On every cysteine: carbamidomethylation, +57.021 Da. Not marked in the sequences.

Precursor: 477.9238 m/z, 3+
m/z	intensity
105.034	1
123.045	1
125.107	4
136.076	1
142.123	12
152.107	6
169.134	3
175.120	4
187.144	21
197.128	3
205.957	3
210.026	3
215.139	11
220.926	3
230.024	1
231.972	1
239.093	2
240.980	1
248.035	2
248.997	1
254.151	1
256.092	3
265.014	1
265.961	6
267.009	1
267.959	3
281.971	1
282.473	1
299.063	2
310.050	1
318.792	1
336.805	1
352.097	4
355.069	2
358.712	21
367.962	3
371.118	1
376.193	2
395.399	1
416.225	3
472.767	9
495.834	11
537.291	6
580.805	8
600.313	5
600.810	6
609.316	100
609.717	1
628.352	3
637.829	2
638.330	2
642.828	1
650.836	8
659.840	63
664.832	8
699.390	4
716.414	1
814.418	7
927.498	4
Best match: LTGSEIDALRSNR
Probability: 99%
Monoisotopic mass: 1430.7478 Da; Error: +1.3 ppm; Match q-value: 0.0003
Labelled peaks:
y1 175.120
a2 187.144
b2-H2O 197.128
b2 215.139
b3-H2O 254.151
y6^2+ 358.712
y3 376.193
y7^2+ 416.225
y8^2+ 472.767
y9^2+ 537.291
y10^2+ 580.805
y11-H2O^2+ 600.313
y11-H2O^2+ isotope 600.810
y11^2+ 609.316
y5-NH3 628.352
y12-H2O^2+ 650.836
y12^2+ 659.840
y6-NH3 699.390
y6 716.414
y7-NH3 814.418
y8-NH3 927.498

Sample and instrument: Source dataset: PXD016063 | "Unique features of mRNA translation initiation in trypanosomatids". The study covers Leishmania tarentolae and Trypanosoma cruzi strain CL Brener. Proteolytic enzyme: trypsin. These spectra were measured on Q Exactive.